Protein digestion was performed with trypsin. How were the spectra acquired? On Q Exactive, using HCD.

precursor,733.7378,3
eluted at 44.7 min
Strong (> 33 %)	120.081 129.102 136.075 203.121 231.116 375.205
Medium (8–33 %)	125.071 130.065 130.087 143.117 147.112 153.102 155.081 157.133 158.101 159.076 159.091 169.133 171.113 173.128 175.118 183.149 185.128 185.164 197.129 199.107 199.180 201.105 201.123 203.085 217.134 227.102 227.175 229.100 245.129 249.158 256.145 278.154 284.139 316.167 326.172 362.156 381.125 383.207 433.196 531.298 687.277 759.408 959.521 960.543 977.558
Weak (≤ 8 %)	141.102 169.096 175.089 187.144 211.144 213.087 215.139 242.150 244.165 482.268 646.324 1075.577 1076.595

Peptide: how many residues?
20 residues in total.

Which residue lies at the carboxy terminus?
Residue: lysine (K).

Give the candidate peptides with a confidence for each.
MVMAIKPEVLQSIIDGVPMK - 99%

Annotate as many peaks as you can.
129.102 = y1-H2O | 203.121 = a2 | 375.205 = y3 | 231.116 = b2 | 147.112 = y1 | 130.087 = y1-NH3 | 531.298 = y5 | 759.408 = y7 | 326.172 = int. PEV | 959.521 = y9 | 433.196 = b4 | 362.156 = b3 | 278.154 = y2 | 316.167 = int. MAI | 646.324 = y6

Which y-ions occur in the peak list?
y1, y2, y3, y5, y6, y7 and y9.